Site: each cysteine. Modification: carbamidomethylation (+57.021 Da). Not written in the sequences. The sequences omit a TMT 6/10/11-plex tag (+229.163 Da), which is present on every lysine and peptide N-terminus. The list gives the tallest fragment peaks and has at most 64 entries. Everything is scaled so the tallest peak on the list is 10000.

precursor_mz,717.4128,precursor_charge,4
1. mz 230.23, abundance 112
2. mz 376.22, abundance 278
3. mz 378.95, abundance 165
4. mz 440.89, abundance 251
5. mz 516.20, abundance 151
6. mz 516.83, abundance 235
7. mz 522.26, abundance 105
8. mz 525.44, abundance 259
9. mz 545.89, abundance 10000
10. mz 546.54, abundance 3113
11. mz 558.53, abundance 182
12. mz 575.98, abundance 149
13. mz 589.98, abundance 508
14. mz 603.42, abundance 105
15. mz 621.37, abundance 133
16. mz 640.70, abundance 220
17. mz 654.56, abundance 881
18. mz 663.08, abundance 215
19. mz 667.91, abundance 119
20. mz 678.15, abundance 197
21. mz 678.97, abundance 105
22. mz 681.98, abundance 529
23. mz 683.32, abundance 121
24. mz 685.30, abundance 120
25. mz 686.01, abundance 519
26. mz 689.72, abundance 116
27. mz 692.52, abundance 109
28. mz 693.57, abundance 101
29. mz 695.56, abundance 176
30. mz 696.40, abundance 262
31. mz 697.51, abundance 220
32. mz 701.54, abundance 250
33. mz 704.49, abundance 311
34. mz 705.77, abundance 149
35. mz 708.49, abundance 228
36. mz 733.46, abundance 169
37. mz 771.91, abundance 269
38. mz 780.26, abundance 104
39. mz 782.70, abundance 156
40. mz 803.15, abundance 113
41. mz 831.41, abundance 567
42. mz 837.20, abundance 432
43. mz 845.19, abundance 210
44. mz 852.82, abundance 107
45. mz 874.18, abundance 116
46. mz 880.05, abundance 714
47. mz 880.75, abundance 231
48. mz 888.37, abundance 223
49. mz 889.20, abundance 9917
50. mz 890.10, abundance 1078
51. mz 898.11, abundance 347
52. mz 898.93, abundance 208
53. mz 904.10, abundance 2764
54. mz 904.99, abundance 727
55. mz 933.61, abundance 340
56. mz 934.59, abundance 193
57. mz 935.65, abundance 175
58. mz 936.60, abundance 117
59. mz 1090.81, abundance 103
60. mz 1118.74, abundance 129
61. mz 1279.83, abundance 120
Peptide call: EYVAKEEQPEDPLFKK
Assignment confidence: almost certain
PTMs: only the fixed ones | Matched intensity: 58% | Cleavages seen: 6 of 15 | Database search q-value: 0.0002 | Protein match: Dehydrogenase/reductase SDR family member 1 (Dhrs1, F7F1T8) | Neutral mass: 2865.622 Da
Fragment annotation: y1 (376.22), y3 (880.75), y3++ (440.89), y5++ (545.89), y10++ (845.19), b5++ (525.44), b6++ (589.98), b7++ (654.56), b11++ (889.20), b11-H2O++ (880.05)

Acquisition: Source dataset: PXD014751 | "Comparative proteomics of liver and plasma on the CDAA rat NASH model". Species of origin: Rattus norvegicus. Sample details: strain: Han Wistar (RjHan:WI); time: 12 weeks on diet; diet: CDAA and CSAA animals mixed in one TMT plex. Digestion of the proteins employed trypsin. Which instrument and fragmentation? Orbitrap Fusion Lumos and CID. Fragment m/z values are accurate only to about 0.5.